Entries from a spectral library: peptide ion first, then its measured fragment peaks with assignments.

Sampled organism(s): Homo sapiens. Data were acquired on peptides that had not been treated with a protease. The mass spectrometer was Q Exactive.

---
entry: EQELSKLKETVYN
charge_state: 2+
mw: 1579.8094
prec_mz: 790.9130
mzs: [129.07, 133.06, 136.08, 231.04, 233.04, 240.10, 258.11, 263.14, 279.10, 296.12, 324.15, 352.11, 358.20, 369.14, 387.15, 389.22, 455.25, 547.21, 569.25, 572.25, 595.74, 608.75, 613.28, 628.26, 660.26, 672.77, 673.26, 676.28, 715.33, 717.32, 720.35, 720.81, 725.81, 726.38, 752.31, 752.81, 762.46, 781.32, 783.34, 785.35, 786.47, 810.44, 818.33, 828.45, 866.46, 949.54, 994.56, 1061.38, 1081.59, 1097.41, 1124.40, 1131.58, 1160.66, 1186.61, 1194.67, 1267.69, 1274.57, 1285.69, 1286.73, 1323.71, 1373.52, 1448.55, 1562.79, 1580.82]
intensities: [3, 4, 3, 7, 3, 14, 6, 3, 4, 14, 11, 4, 6, 13, 5, 4, 59, 4, 3, 3, 5, 4, 8, 4, 10, 3, 11, 4, 7, 5, 6, 8, 9, 7, 6, 24, 4, 4, 29, 41, 3, 4, 6, 4, 5, 4, 5, 3, 5, 3, 18, 100, 17, 5, 5, 5, 5, 8, 4, 7, 11, 17, 20, 46]
ann: [null, "y1", "imm. Y", null, null, "b2-H2O", "b2", null, "y2-NH3", "y2", null, null, null, "b3-H2O", "b3", null, null, null, "b5-H2O", null, null, null, null, null, null, null, null, null, null, null, null, null, null, "y12^2", null, null, null, null, null, null, null, "b7-H2O", null, "b7", "y7", null, "y8", null, "y9", null, null, null, null, "b10", "y10", "b11-H2O", null, "b11", null, "y11", null, null, null, "precursor"]
ID confidence: almost certain

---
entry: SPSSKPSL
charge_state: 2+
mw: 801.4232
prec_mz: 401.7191
mzs: [129.10, 132.10, 157.10, 185.09, 216.13, 219.13, 254.11, 272.12, 283.65, 285.16, 303.17, 316.19, 336.17, 444.28, 469.24, 487.25, 531.31, 582.33, 583.32, 584.30, 600.33, 602.31, 618.35, 628.33, 669.39, 671.34, 697.36, 697.39, 715.40, 766.41, 784.42, 802.43]
intensities: [12, 4, 28, 21, 2, 2, 1, 2, 1, 2, 5, 24, 1, 6, 2, 3, 12, 1, 1, 3, 7, 6, 56, 5, 2, 3, 3, 7, 100, 1, 8, 7]
ann: [null, "y1", "a2", "b2", "internal SK", "y2", "b3-H2O", "b3", "b6-H2O^2", "internal SSK-H2O", "internal SSK", "y3", "b7^2", "y4", "b5-H2O", "b5", "y5", null, null, "b6", "y6-H2O", null, "y6", null, null, "b7", null, "y7-H2O", "y7", null, null, "precursor"]
ID confidence: highly likely

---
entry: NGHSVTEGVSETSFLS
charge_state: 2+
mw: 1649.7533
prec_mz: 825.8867
mzs: [120.08, 171.08, 199.07, 201.12, 207.11, 217.08, 219.13, 233.16, 235.11, 261.16, 282.11, 300.12, 309.13, 318.14, 336.15, 348.19, 369.14, 387.15, 396.16, 449.24, 477.22, 495.23, 516.21, 534.22, 535.24, 552.24, 578.27, 596.28, 647.30, 665.31, 690.30, 707.31, 725.32, 764.34, 765.32, 782.34, 853.41, 863.40, 864.39, 881.41, 950.43, 968.44, 980.41, 1051.48, 1061.47, 1079.47, 1097.48, 1162.51, 1180.52, 1198.53, 1205.52, 1221.55, 1223.52, 1231.53, 1239.56, 1249.55, 1267.56, 1285.56, 1369.60, 1386.62, 1396.61, 1404.65, 1414.62, 1432.63]
intensities: [32, 2, 3, 3, 3, 9, 13, 7, 6, 8, 4, 10, 5, 7, 4, 7, 9, 3, 4, 2, 9, 10, 2, 4, 2, 2, 5, 8, 4, 3, 3, 7, 15, 3, 3, 21, 14, 7, 6, 100, 36, 32, 5, 7, 4, 53, 41, 8, 36, 28, 4, 4, 12, 10, 5, 79, 91, 19, 4, 5, 9, 6, 33, 16]
ann: ["imm. F", null, "internal SE-H2O", "y2-H2O", "internal SF-CO", "internal SE", "y2", "internal FL-CO", "internal SF", "internal FL", null, null, "b3", null, "internal TSF", "y3-H2O", null, null, "b4", "internal TSFL", "b5-H2O", "b5", null, null, null, null, "b6-H2O", "b6", null, "y6-H2O", null, "b7-H2O", "b7", "b8-H2O", null, "b8", "a9", "b9-H2O", "b9-NH3", "b9", "b10-H2O", "b10", null, null, null, "b11-H2O", "b11", null, "b12-H2O", "b12", null, null, null, null, null, null, "b13-H2O", "b13", null, null, null, "a14", "b14-H2O", "b14"]
ID confidence: almost certain

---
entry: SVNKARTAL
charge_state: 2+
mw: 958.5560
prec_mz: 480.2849
mzs: [129.10, 132.10, 159.11, 173.09, 187.11, 203.14, 209.09, 215.10, 226.12, 243.14, 277.12, 301.15, 321.69, 330.21, 356.17, 414.24, 414.74, 422.73, 450.25, 460.29, 470.77, 471.27, 511.26, 531.32, 642.37, 648.32, 659.42, 662.37, 669.40, 699.36, 728.36, 733.40, 738.43, 739.33, 744.45, 747.38, 756.35, 756.44, 757.43, 760.44, 773.46, 784.43, 800.47, 802.44, 811.45, 827.45, 828.46, 829.47, 830.46, 845.47, 857.48, 872.53, 883.51, 914.52, 942.54]
intensities: [6, 3, 32, 1, 11, 1, 1, 1, 4, 2, 2, 1, 2, 2, 1, 2, 4, 2, 1, 4, 4, 9, 1, 29, 4, 6, 21, 1, 5, 3, 3, 2, 3, 2, 2, 1, 2, 16, 2, 3, 100, 1, 3, 2, 1, 1, 2, 3, 11, 20, 4, 6, 7, 2, 10]
ann: [null, "y1", "a2", "internal TA", "b2", "y2", null, null, null, "internal NK", null, "b3", null, "y6^2", null, null, "b8^2", null, null, "y4", null, "precursor-H2O^2", null, "y5", null, null, "y6", null, null, null, null, null, null, null, null, null, null, "y7-NH3", "b7", null, "y7", null, "a8", null, "b8-NH3", null, "b8", null, null, null, null, "y8", null, null, null]
ID confidence: almost certain